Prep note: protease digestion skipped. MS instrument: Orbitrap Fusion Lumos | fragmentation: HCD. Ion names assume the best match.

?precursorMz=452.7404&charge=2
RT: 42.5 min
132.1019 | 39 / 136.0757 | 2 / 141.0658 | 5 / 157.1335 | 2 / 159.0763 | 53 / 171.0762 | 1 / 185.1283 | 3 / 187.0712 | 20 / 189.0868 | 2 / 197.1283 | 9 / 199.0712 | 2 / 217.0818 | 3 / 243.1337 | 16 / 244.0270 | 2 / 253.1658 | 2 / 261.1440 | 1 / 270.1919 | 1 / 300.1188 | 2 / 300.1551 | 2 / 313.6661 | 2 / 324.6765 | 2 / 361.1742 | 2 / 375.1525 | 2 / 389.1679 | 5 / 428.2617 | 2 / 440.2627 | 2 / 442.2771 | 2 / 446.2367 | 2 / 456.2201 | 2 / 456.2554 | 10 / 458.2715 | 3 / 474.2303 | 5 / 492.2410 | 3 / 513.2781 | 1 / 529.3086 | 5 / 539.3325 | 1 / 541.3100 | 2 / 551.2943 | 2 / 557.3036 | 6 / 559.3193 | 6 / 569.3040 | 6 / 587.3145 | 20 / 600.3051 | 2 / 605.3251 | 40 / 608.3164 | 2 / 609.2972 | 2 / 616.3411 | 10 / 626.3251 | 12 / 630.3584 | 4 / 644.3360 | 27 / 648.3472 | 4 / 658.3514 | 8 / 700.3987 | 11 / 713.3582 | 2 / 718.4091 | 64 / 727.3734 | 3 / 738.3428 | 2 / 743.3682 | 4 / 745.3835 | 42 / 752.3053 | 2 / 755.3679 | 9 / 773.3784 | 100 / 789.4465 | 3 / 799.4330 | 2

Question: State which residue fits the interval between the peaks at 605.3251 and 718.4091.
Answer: The spacing comes out at 113.0840. That corresponds to leucine or isoleucine (L/I), residue mass 113.0841.

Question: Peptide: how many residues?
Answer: 8 residues in total.

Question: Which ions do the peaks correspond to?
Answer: 132.1019 (y1 +I), 261.1440 (y2 +E), 605.3251 (y5 +RTS), 718.4091 (y6 +I), 789.4465 (y7 +A), 187.0712 (b2 +DA), 300.1551 (b3 +I), 456.2554 (b4 +R), 557.3036 (b5 +T), 644.3360 (b6 +S), 773.3784 (b7 +E), 243.1337 (y2-H2O), 587.3145 (y5-H2O), 700.3987 (y6-H2O), 626.3251 (b6-H2O), 313.6661 (b6-H2O^2), 755.3679 (b7-H2O), 159.0763 (a2), 428.2617 (a4), 529.3086 (a5), 616.3411 (a6), 745.3835 (a7), 157.1335 (int(AI-CO)), 171.0762 (int(TS-H2O)), 185.1283 (int(AI)), 189.0868 (int(TS)), 199.0712 (int(SE-H2O)), 217.0818 (int(SE)), 270.1919 (int(IR)), 442.2771 (int(AIRT)), 458.2715 (int(IRTS)), 474.2303 (int(RTSE))

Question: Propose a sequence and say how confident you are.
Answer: DAIRTSEI
Reliability: confident
Also possible: -

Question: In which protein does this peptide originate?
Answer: Protein C1orf43 (C1orf43, Q9BWL3), residues 108 to 115.

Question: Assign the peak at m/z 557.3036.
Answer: The peak at m/z 557.3036 is assigned to b5, which represents the first 5 residues (DAIRT), charge 1+.

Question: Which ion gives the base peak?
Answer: The peak at m/z 773.3784 belongs to b7, i.e. the first 7 residues (DAIRTSE), charge 1+.

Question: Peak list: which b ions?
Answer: b2, b3, b4, b5, b6 and b7.